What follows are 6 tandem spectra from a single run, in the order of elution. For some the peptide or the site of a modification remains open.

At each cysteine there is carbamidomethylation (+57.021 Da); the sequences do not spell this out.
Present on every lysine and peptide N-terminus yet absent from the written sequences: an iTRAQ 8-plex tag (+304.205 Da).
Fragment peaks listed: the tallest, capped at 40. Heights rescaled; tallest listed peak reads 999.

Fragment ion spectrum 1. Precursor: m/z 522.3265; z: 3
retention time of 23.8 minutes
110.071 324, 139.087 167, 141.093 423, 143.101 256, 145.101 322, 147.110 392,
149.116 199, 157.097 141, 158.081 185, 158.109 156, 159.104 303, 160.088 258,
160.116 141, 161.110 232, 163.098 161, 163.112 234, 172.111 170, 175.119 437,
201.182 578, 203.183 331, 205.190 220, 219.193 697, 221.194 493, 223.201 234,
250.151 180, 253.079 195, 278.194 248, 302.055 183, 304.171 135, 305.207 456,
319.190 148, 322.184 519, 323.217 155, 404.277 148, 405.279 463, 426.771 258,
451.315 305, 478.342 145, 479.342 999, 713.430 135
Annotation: -
Putative peptide: unknown

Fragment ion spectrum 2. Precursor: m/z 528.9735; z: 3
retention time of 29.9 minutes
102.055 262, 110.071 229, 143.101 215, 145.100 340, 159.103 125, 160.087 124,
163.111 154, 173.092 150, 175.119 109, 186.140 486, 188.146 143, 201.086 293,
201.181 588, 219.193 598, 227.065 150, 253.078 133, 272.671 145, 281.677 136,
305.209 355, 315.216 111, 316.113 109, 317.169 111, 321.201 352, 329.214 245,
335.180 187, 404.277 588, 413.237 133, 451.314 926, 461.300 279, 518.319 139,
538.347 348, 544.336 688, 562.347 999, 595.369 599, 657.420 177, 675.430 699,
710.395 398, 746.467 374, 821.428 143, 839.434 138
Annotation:
451.314,y1 +K
538.347,y2 +S
595.369,y3 +G
710.395,y4 +D
839.434,y5 +E
404.277,b1 +V
461.300,b2 +G
562.347,b3 +T
675.430,b4 +L
746.467,b5 +A
821.428,y5-18
544.336,b3-18
657.420,b4-18
173.092,int(AE-28)
201.086,int(AE)
316.113,int(AED)
102.055,imm E
305.209,cleaved tag
Putative peptide: VGTLAEDGSK [0.99]
Monoisotopic mass: 1583.8980 Da | Precursor error: +0.4 ppm | Explained intensity: 60%

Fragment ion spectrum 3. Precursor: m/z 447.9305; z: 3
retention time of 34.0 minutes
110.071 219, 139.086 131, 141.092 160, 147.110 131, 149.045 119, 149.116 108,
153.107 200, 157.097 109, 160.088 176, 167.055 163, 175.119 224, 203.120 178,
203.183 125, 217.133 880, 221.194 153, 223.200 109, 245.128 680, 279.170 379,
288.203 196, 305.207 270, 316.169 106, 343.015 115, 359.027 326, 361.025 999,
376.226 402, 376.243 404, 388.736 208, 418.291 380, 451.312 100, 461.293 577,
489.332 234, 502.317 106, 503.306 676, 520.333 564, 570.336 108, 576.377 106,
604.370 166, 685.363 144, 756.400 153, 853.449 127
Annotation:
175.119,y1 +R
570.336,y5
685.363,y6 +D
756.400,y7 +A
853.449,y8 +P
376.243,b1 +A
489.332,b2 +L
Putative peptide: ALPADLQGPR [0.90]
Monoisotopic mass: 1340.7719 Da | Precursor error: -1.7 ppm | Explained intensity: 13%

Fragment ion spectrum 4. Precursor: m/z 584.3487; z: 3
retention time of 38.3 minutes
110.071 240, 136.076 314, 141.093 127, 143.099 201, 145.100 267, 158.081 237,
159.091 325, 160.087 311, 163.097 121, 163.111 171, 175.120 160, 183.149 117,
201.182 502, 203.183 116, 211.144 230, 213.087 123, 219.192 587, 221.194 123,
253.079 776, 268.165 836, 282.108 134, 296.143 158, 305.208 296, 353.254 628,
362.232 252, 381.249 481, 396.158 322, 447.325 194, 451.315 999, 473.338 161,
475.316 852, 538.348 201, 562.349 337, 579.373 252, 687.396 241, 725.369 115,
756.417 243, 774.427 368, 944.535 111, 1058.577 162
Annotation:
451.315,y1 +K
579.373,y2 +Q
362.232,b1 +G
475.316,b2 +L
687.396,b4 +PD
774.427,b5 +S
944.535,b7 +IG
1058.577,b8 +N
562.349,y2-17
756.417,b5-18
447.325,a2
Putative peptide: GLPDSIGNLQK selected as M+1 [0.99]
Monoisotopic mass: 1749.0246 Da | Explained intensity: 32%

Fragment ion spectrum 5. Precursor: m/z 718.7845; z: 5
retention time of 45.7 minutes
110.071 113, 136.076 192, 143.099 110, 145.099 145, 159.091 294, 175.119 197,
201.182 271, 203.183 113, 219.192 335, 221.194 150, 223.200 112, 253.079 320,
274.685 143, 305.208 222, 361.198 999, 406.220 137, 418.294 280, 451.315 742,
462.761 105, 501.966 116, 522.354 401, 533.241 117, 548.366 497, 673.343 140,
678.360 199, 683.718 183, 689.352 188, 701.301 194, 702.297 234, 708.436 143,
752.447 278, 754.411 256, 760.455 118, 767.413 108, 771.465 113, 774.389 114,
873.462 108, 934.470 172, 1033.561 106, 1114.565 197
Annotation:
451.315,y1 +K
522.354,y2 +A
708.436,y3 +W
406.220,b6(2+)
462.761,b7(2+) +L
752.447,b9(2+) +FK
501.966,b9(3+)
683.718,b14(3+)
110.071,imm H
159.091,imm W
Putative peptide: SGPHGALFKPDSFVFGQSGAGNN[Deamidated]WAK [0.30]; SGPHGALFKPDSFVFGQSGAGNNWAK selected as M+1 [0.30]; SGPHGALFKPDSFVFGQSGAGN[Deamidated]NWAK [0.20]; SGPHGALFKPDSFVFGQ[Deamidated]SGAGNNWAK [0.10]
The 1 Da shift has two readings: isotope or deamidation.

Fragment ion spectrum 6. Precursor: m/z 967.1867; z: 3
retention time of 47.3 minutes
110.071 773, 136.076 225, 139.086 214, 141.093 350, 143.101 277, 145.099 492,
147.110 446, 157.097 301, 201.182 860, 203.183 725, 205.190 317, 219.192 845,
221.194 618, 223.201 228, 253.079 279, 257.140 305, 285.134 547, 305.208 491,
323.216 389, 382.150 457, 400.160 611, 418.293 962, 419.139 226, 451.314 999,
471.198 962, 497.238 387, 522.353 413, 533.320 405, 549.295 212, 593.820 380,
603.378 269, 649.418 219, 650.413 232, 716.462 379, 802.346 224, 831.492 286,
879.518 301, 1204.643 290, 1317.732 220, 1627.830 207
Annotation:
451.314,y1 +K
522.353,y2 +A
650.413,y3 +Q
879.518,y5 +TQ
418.293,b1 +L
603.378,b3 +NA
716.462,b4 +I
831.492,b5 +D
1204.643,b9
1317.732,b10 +L
Putative peptide: LNAIDQSSALMSDQLQTQQAK selected as M+1 [0.95]
Monoisotopic mass: 2897.5378 Da | Explained intensity: 25%

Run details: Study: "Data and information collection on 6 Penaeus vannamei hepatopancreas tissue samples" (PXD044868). Biological source: Penaeus vannamei. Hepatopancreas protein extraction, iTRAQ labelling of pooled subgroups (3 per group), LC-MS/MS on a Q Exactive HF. The protease here was trypsin. The measurements were made on Q Exactive HF.